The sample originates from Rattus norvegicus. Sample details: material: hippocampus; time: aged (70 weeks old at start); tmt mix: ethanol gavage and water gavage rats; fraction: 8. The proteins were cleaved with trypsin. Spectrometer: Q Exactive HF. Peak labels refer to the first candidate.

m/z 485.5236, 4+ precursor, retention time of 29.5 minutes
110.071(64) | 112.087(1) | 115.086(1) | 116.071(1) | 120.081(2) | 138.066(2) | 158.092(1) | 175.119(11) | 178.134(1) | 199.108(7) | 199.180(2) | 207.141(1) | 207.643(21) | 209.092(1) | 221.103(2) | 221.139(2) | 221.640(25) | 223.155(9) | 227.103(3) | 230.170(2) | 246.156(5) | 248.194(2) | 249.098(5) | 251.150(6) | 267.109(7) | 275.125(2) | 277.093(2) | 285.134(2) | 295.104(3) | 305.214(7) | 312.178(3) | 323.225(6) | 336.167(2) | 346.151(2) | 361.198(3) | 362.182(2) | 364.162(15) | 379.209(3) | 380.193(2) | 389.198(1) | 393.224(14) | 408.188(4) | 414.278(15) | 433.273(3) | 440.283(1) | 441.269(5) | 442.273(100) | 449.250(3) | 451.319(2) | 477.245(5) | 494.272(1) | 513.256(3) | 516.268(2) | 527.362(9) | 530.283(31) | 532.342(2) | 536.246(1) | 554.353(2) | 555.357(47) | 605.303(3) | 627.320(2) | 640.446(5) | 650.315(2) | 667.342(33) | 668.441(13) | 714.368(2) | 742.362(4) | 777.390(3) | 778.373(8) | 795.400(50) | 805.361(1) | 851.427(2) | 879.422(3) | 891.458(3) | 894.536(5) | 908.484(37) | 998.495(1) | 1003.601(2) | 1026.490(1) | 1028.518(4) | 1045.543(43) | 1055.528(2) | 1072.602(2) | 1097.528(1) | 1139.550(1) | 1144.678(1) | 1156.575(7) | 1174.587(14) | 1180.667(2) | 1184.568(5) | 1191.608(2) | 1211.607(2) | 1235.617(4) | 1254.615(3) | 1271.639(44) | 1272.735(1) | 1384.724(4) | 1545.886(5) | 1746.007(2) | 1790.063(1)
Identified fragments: 442.27: b1; 110.07: immonium H; 795.40: y6; 555.36: b2; 1271.64: y10; 1045.54: y8; 908.48: y7; 667.34: y5; 530.28: y4; 221.64: b1 2+; 364.16: int PEH; 414.28: a1; 1174.59: y9; 393.22: y3; 668.44: b3; 175.12: y1; 527.36: a2; 223.16: int HI-CO; 778.37: y6-NH3; 1156.58: y9-H2O; 305.21: cleaved tag; 267.11: int EH; 199.11: int PE-CO; 251.15: int HI; 640.45: a3; 249.10: int EH-H2O; 894.54: b5; 477.25: int LPEH; 246.16: y2; 1384.72: y11; 742.36: int PEHIQH; 1028.52: y8-NH3; 227.10: int PE; 379.21: int HIQ; 891.46: y7-NH3; 605.30: int PEHIQ; 513.26: y4-NH3; 1254.62: y10-NH3; 650.32: y5-NH3; 346.15: int PEH-H2O; 285.13: int HF; 380.19: int EHI; 275.13: int HH; 516.27: int HIQH; 627.32: y10-H2O 2+; 362.18: int EHI-H2O; 120.08: immonium F; 112.09: immonium R-NH3; 1272.74: b8; 158.09: y1-NH3; 209.09: int PE-H2O; 1144.68: b7
Rank 1: (tmtpro)-HLLPEHIQHHFAR (confidence 0.99)
Formula: C83[13C]7H136N26[15N]2O20 | Mass error: -0.4 ppm | Explained intensity: 84% | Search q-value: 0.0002 | From protein: Mitochondrial intermediate peptidase (Mipep, Q01992) | Observed mass: 1938.065 Da | Residues the ladder does not order: none